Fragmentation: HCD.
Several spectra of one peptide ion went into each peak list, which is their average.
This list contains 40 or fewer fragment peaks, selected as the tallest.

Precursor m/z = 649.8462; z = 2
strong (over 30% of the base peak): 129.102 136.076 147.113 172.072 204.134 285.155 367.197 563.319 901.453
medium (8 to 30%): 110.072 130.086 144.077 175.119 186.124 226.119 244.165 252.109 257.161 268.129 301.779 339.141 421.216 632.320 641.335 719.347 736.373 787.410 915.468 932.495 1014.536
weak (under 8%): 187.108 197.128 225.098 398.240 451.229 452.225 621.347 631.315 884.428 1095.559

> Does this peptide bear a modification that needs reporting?
Nope.

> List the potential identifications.
NGLINHSPVYGK, very strong

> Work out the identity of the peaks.
b3 285.155
y2 204.134
b2 172.072
y3 367.197
y1-H2O 129.102
y5 563.319
y1 147.113
imm(Y) 136.076
y8 901.453
b7 736.373
y1-NH3 130.086
y9 1014.536
b9 932.495
imm(H) 110.072
y2-H2O 186.124
y7 787.410
a2 144.077
a3 257.161
parent-NH3 2+ 641.335
b3-NH3 268.129
b6-NH3 632.320
int(NH) 252.109
b7-NH3 719.347
int(NHS) 339.141
int(HSPV) 421.216
b9-NH3 915.468
y8-NH3 884.428
int(PV) 197.128
b4 398.240
b10 1095.559
int(INHS) 452.225
y2-NH3 187.108
y8 2+ 451.229
int(HS) 225.098

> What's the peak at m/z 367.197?
m/z 367.197 is due to y3, that is, the last 3 residues (YGK), charge 1+.